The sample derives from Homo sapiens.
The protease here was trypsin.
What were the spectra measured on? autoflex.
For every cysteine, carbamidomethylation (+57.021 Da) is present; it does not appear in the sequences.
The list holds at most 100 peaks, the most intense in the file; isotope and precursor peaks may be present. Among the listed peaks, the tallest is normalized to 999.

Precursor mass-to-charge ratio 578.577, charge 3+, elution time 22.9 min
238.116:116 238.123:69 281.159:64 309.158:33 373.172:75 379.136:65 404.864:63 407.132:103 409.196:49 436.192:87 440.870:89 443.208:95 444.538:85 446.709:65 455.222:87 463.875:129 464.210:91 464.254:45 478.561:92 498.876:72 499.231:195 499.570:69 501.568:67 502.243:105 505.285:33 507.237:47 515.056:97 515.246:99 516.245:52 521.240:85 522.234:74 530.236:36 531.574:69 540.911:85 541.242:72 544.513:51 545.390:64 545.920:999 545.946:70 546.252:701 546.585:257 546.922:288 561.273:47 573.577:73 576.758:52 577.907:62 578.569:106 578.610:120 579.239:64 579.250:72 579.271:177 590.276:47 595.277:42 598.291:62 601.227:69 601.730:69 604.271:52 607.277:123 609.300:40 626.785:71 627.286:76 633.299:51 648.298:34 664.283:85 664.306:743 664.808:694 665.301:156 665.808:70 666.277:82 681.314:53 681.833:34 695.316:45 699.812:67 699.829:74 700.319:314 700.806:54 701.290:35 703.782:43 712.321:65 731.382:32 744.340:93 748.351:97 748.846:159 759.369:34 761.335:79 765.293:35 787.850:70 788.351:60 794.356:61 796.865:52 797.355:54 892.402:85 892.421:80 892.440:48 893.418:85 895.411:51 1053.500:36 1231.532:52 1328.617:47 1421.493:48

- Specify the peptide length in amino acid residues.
  Length: 18 residues.

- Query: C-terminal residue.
  D, that is, aspartate.

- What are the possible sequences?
  AS[Phospho]PAPGSGHPEGPGAHLD
Estimated confidence: almost certain, 99%

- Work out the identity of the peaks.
  y4 (455.222), y6 (609.300), y9 (892.421), y9++ (446.709), y10++ (515.246), y14++ (664.306), y15++ (699.829), y16++ (748.351), b4 (407.132), y7-H2O (648.298), b3-H3PO4 (238.116), b4-H3PO4 (309.158), b8-H3PO4 (607.277), b9-H3PO4 (744.340), b15-H3PO4++ (626.785), b16-H3PO4++ (695.316), a4 (379.136), parent-H3PO4+++ (545.920), int PGSGH (436.192), parent-H3PO4+++ isotope (546.252), parent-H3PO4+++ 2nd isotope (546.585), parent-H3PO4+++ 3rd isotope (546.922), b15-H3PO4++ isotope (627.286), y14++ isotope (664.808), y16++ isotope (748.846), y9 isotope (893.418)

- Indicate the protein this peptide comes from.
  Mitochondrial import receptor subunit TOM70 (TOMM70, O94826), residues 90 to 107.

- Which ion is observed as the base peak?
  Ion parent-H3PO4+++ is the peak at m/z 545.920: the whole peptide after loss of phosphoric acid.